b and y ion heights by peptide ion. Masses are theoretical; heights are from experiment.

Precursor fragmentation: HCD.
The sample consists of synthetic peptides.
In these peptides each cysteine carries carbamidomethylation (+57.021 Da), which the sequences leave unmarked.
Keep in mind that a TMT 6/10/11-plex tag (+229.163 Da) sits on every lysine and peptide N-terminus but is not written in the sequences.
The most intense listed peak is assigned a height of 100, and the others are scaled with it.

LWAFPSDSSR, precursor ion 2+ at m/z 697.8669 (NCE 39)
175.119 31.0% [y1]
262.151 6.0% [y2]
343.254 74.0% [b1]
349.183 100.0% [y3]
464.210 4.0% [y4]
529.334 31.0% [b2]
551.242 2.0% [y5]
600.371 50.0% [b3]
648.295 22.0% [y6]
747.439 34.0% [b4]
795.363 12.0% [y7]
866.400 17.0% [y8]
931.524 2.0% [b6]
1046.551 10.0% [b7]
1052.480 29.0% [y9]
1133.583 1.0% [b8]
1220.615 4.0% [b9]

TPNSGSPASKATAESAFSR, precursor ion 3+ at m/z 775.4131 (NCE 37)
175.119 16.0% [y1]
262.151 3.0% [y2]
331.218 74.0% [b1]
409.219 2.0% [y3]
480.257 3.0% [y4]
542.314 4.0% [b3]
567.289 16.0% [y5]
629.346 3.0% [b4]
648.859 3.0% [y10++]
686.367 5.0% [b5]
692.375 8.0% [y11++]
693.393 11.0% [b10++]
696.331 4.0% [y6]
727.894 2.0% [y12++]
728.912 5.0% [b11++]
767.368 6.0% [y7]
773.399 13.0% [b6]
776.420 100.0% [y13++]
779.435 8.0% [b12++]
814.954 4.0% [b13++]
819.936 5.0% [y14++]
848.447 5.0% [y15++]
868.416 7.0% [y8]
870.452 2.0% [b7]
879.475 9.0% [b14++]
891.963 11.0% [y16++]
922.991 5.0% [b15++]
939.453 9.0% [y9]
941.489 3.0% [b8]
948.984 4.0% [y17++]
958.510 6.0% [b16++]
997.511 60.0% [y18++]
1032.044 3.0% [b17++]
1075.560 10.0% [b18++]
1551.833 1.0% [y13]

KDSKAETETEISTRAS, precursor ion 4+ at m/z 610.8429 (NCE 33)
351.731 75.0% [b2++]
449.613 50.0% [b6+++]
521.268 50.0% [y5]
526.310 50.0% [b8+++]
559.992 25.0% [b9+++]
603.007 100.0% [b10+++]
634.352 50.0% [y6]
640.701 25.0% [b11+++]
763.394 25.0% [y7]
869.955 25.0% [y14++]

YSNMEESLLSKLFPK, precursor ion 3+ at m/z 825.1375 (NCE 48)
376.276 57.0% [y1]
393.234 32.0% [b1]
473.328 100.0% [y2]
480.266 17.0% [b2]
589.389 3.0% [y6++]
594.308 38.0% [b3]
620.397 13.0% [y3]
725.349 22.0% [b4]
733.481 6.0% [y4]
854.392 22.0% [b5]
870.966 4.0% [b11++]
983.434 16.0% [b6]
1070.466 17.0% [b7]
1183.550 7.0% [b8]
1296.634 3.0% [b9]

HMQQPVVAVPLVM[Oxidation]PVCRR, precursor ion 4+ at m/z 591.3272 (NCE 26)
313.668 21.2% [b3++]
367.229 15.1% [b1]
377.697 100.0% [b4++]
381.876 6.1% [y9+++]
426.223 18.2% [b5++]
467.241 6.1% [y7++]
475.758 33.3% [b6++]
498.270 9.1% [b2]
525.292 18.2% [b7++]
536.974 18.2% [y14+++]
560.810 24.2% [b8++]
572.310 60.6% [y9++]
621.844 12.1% [y10++]
622.346 15.1% [y16+++]
626.328 30.3% [b3]
657.363 42.4% [y11++]
658.871 6.1% [b10++]
706.897 69.7% [y12++]
754.387 39.4% [b4]
756.431 12.1% [y13++]
804.957 63.6% [y14++]

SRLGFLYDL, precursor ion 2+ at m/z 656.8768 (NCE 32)
132.102 3.0% [y1]
247.129 10.0% [y2]
322.208 1.0% [b4++]
395.742 3.0% [b5++]
410.192 3.0% [y3]
452.284 10.0% [b6++]
473.303 2.0% [b2]
533.816 18.0% [b7++]
591.329 100.0% [b8++]
790.477 2.0% [b5]
903.561 4.0% [b6]
1066.625 2.0% [b7]

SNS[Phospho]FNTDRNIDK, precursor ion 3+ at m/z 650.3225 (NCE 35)
317.202 25.0% [b1]
376.276 100.0% [y1]
431.245 23.0% [b2]
437.769 87.0% [y5++]
491.303 60.0% [y2]
495.283 11.0% [y6++]
545.806 9.0% [y7++]
602.828 18.0% [y8++]
604.387 25.0% [y3]
676.362 28.0% [y9++]
718.430 32.0% [y4]

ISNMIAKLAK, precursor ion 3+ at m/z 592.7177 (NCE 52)
343.254 66.0% [b1]
376.276 63.0% [y1]
430.286 43.0% [b2]
447.313 54.0% [y2]
459.331 5.0% [y4++]
494.850 4.0% [y5++]
544.329 100.0% [b3]
560.397 29.0% [y3]
608.878 5.0% [b7++]
675.370 58.0% [b4]
788.454 24.0% [b5]
859.491 13.0% [b6]
917.655 2.0% [y4]

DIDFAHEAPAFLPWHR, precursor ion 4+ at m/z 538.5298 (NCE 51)
175.119 36.0% [y1]
298.159 3.0% [y4++]
312.178 15.0% [y2]
345.197 14.0% [b1]
458.281 7.0% [b2]
464.740 28.0% [b6++]
498.257 18.0% [y3]
529.261 26.0% [b7++]
564.780 8.0% [b8++]
565.279 4.0% [y14+++]
573.308 72.0% [b3]
595.310 32.0% [y4]
613.306 1.0% [b9++]
708.394 1.0% [y5]
720.377 55.0% [b4]
791.414 100.0% [b5]
928.473 3.0% [b6]
1057.515 2.0% [b7]

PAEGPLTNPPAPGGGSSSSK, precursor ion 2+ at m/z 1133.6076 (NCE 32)
376.276 12.0% [y1]
398.260 10.0% [b2]
463.308 6.0% [y2]
527.303 39.0% [b3]
550.340 6.0% [y3]
584.324 23.0% [b4]
629.335 22.0% [y12++]
637.372 5.0% [y4]
681.377 4.0% [b5]
724.404 3.0% [y5]
781.425 5.0% [y6]
794.461 17.0% [b6]
838.447 5.0% [y7]
870.460 4.0% [y17++]
895.509 27.0% [b7]
992.521 81.0% [y9]
1009.552 100.0% [b8]
1063.558 6.0% [y10]
1106.604 9.0% [b9]
1160.611 16.0% [y11]
1257.664 92.0% [y12]
1274.694 18.0% [b11]
1371.707 8.0% [y13]
1472.754 3.0% [y14]
1739.913 3.0% [y17]

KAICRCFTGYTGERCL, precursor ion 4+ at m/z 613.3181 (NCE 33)
132.102 18.9% [y1]
292.133 31.1% [y2]
294.218 35.5% [b1++]
329.736 14.4% [b2++]
363.232 33.3% [b5+++]
368.176 12.2% [y6++]
386.278 24.4% [b3++]
416.575 18.9% [b6+++]
448.234 31.1% [y3]
466.294 12.2% [b4++]
499.281 32.2% [b8+++]
518.288 56.7% [b9+++]
544.344 12.2% [b5++]
572.642 38.9% [b10+++]
625.332 17.8% [b12+++]
634.298 74.5% [y5]
668.346 87.8% [b13+++]
735.345 100.0% [y6]
776.928 23.3% [b9++]
858.460 12.2% [b10++]
898.409 20.0% [y7]
932.419 24.4% [y15++]
955.430 41.1% [y8]
1056.478 17.8% [y9]
1203.546 10.0% [y10]